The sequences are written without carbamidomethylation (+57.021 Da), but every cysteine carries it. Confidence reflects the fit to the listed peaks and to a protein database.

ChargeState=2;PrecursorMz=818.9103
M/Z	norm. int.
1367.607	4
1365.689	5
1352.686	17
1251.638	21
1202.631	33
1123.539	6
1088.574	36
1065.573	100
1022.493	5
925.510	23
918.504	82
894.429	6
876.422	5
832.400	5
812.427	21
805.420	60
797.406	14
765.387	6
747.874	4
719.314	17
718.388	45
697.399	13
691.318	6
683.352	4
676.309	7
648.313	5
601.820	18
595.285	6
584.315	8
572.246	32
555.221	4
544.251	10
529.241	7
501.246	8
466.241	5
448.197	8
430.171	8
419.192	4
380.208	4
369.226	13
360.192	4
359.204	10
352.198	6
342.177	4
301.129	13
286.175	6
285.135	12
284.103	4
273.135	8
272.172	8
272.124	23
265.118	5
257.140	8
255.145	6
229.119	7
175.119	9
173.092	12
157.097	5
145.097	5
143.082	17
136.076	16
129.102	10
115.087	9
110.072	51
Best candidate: [+43.0058]-VEYHFLSPYVSPR
Certainty: fairly high, 85%
Formula: C77H109N19O21 | Theoretical neutral mass: 1635.8045 Da | Precursor mass error: +0.9 ppm | Backbone bonds with an ion: 10 of 12 | From protein: Transferrin receptor protein 1 (Tfrc, Q62351) | Protein positions: 684-696 | Protein's organism: Mus musculus | Observed mass: 1635.806 Da | Order taken from the database: P8-V10
Ions assigned:
ion	m/z
Imm-H	110.072
a(1)	115.087
Imm-Y	136.076
b(1)	143.082
y(1)	175.119
y(2)-NH3	255.145
internal HF-CO	257.140
b(2)	272.124
y(2)	272.172
internal YH-CO	273.135
internal HF	285.135
internal YH	301.129
y(3)-NH3	342.177
y(3)	359.204
internal PYV	360.192
internal EYH	430.171
internal YHF	448.197
a(4)	544.251
b(4)	572.246
y(10) 2+	601.820
y(11) 2+	683.352
a(5)	691.318
y(6)	718.388
b(5)	719.314
y(12) 2+	747.874
y(7)	805.420
b(6)	832.400
y(8)	918.504
y(9)	1065.573
y(10)	1202.631
y(11)	1365.689

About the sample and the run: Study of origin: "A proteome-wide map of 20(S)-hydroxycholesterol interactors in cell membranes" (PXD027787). Sampled organism(s): Mus musculus. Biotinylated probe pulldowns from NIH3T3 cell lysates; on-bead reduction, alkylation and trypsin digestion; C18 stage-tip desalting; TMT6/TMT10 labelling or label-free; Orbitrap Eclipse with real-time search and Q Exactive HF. The proteins were cleaved with trypsin. Fragmentation was carried out by HCD.